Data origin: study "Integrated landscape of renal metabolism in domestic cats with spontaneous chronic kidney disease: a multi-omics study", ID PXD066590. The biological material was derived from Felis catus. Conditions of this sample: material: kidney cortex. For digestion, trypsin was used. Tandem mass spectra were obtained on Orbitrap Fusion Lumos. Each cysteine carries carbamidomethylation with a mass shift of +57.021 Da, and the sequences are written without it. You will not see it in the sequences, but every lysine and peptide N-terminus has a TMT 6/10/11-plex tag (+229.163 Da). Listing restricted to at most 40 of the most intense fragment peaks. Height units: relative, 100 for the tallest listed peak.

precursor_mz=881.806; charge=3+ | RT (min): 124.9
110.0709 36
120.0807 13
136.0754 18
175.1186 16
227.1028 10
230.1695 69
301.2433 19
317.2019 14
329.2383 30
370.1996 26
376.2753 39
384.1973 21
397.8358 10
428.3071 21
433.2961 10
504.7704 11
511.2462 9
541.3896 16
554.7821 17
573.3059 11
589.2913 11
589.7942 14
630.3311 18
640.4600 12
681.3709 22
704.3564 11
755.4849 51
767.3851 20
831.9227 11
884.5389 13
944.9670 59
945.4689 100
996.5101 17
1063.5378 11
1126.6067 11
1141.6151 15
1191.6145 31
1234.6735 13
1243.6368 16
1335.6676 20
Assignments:
175.1186  y1 +R
831.9227  y12++
944.9670  y14++ +PE
329.2383  b1 +V
428.3071  b2 +V
541.3896  b3 +I
640.4600  b4 +V
755.4849  b5 +D
301.2433  a1
136.0754  immonium Y
230.1695  cleaved tag
945.4689  y14++ iso1
Match: VVIVDPETGKEMSVYEAYR
Est. probability: 0.90
Modifications: only the fixed ones; Calculated monoisotopic mass: 2642.4031 Da; Matched intensity: 47%; Bonds covered: 7 of 18; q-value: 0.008; Taxon: Felis catus; Residues the ladder does not order: P6-E7, T8-Y18